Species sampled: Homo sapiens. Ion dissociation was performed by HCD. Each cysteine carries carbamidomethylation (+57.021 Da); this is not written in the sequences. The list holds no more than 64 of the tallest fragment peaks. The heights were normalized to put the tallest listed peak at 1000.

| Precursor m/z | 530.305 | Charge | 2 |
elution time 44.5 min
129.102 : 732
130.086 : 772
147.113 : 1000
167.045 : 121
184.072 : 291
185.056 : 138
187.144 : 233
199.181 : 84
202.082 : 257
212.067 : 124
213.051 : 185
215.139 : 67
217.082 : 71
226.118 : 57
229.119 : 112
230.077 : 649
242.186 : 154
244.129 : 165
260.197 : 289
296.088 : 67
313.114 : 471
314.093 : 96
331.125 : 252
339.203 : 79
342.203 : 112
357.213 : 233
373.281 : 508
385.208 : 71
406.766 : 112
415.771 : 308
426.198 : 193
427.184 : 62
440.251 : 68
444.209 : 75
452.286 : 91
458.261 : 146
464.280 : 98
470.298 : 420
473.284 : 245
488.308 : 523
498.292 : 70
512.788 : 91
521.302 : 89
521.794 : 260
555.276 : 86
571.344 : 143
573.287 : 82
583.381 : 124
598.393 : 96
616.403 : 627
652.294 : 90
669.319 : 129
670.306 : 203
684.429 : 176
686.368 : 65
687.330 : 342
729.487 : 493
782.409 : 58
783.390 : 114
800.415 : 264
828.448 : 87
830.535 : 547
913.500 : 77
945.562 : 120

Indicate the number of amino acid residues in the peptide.
The peptide is 9 residues long.

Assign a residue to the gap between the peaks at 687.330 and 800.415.
It works out to 113.085, which fits leucine or isoleucine (L/I) (residue mass 113.084).

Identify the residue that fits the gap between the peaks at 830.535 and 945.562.
The spacing comes out at 115.027. That corresponds to aspartate (D), residue mass 115.027.

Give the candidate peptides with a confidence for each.
NDTLKDLLK - 99%

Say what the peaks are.
  147.113 y1
  130.086 y1-NH3
  129.102 y1-H2O
  230.077 b2
  616.403 y5
  830.535 y7
  488.308 y4
  373.281 y3
  729.487 y6
  313.114 b3-H2O
  470.298 y4-H2O
  687.330 b6
  415.771 y7^2
  260.197 y2
  800.415 b7
  521.794 parent-NH3^2
  202.082 a2
  331.125 b3
  473.284 y8^2
  187.144 TL-CO internal
  357.213 LKD internal
  670.306 b6-NH3
  426.198 b4-H2O
  213.051 b2-NH3
  244.129 KD internal
  242.186 y2-H2O
  458.261 DTLK internal
  669.319 b6-H2O
  212.067 b2-H2O
  945.562 y8
  783.390 b7-NH3
  406.766 y7-H2O^2
  342.203 DLL internal
  229.119 DL internal
  464.280 y8-H2O^2
  598.393 y5-H2O
  521.302 parent-H2O^2
  555.276 b5-NH3
  913.500 b8
  444.209 b4
  217.082 DT internal
  215.139 TL internal
  427.184 b4-NH3
  782.409 b7-H2O

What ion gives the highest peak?
m/z 147.113 is y1: the last residue (K), charge 1+.

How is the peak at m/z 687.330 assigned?
The peak at m/z 687.330 is the ion b6, which here means the first 6 residues (NDTLKD), charge 1+.